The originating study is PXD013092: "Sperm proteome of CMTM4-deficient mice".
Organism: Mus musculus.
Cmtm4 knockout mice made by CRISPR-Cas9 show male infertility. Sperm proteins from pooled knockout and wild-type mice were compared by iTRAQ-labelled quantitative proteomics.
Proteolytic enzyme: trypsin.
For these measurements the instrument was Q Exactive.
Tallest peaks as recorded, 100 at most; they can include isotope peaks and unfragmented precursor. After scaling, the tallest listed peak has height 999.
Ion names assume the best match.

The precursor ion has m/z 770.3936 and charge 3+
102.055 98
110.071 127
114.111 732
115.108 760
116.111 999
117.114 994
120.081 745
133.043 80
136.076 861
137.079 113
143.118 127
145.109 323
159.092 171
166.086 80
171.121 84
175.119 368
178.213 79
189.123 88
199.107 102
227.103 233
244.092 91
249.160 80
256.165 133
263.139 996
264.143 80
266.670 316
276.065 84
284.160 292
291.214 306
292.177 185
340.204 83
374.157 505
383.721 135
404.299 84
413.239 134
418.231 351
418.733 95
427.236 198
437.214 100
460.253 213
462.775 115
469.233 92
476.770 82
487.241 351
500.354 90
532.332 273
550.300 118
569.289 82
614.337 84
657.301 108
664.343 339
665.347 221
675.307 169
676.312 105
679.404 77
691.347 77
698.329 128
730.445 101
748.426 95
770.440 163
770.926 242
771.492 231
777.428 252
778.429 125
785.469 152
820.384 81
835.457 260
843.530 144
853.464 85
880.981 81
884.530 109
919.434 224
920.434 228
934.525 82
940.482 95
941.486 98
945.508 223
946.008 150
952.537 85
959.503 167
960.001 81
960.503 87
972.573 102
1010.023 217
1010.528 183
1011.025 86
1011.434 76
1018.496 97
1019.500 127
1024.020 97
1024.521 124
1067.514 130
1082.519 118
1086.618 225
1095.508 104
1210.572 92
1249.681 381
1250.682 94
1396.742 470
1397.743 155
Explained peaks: 166.086 -> y1 +F; 263.139 -> y2 +P; 1082.519 -> y8; 1210.572 -> y9 +Q; 532.332 -> b2 +[iTRAQ4plex]-K[iTRAQ4plex]D; 266.670 -> b2^2; 679.404 -> b3 +F; 340.204 -> b3^2; 383.721 -> b4^2 +S; 853.464 -> b5 +S; 427.236 -> b5^2; 952.537 -> b6 +V; 476.770 -> b6^2; 550.300 -> b7^2 +F; 614.337 -> b8^2 +Q; 959.503 -> b13^2; 1024.020 -> b14^2 +E; 748.426 -> b4-H2O; 835.457 -> b5-H2O; 418.231 -> b5-H2O^2; 934.525 -> b6-H2O; 102.055 -> immonium E; 120.081 -> immonium F; 136.076 -> immonium Y; 145.109 -> tag ion; 114.111 -> reporter; 115.108 -> reporter; 116.111 -> reporter; 117.114 -> reporter; 137.079 -> immonium Y M+1; 264.143 -> y2 M+1; 418.733 -> b5-H2O^2 M+1; 960.001 -> b13^2 M+1; 960.503 -> b13^2 M+2; 1024.521 -> b14^2 M+1
Proposed sequence: [iTRAQ4plex]-K[iTRAQ4plex]DFSSVFQYLREEEPF
P(correct): 99%
Mods: an iTRAQ 4-plex tag on the N-terminus and an iTRAQ 4-plex tag on K1 | Calculated monoisotopic mass: 2308.1619 Da | Intensity explained: 48% | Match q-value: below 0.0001 | Species: Mus musculus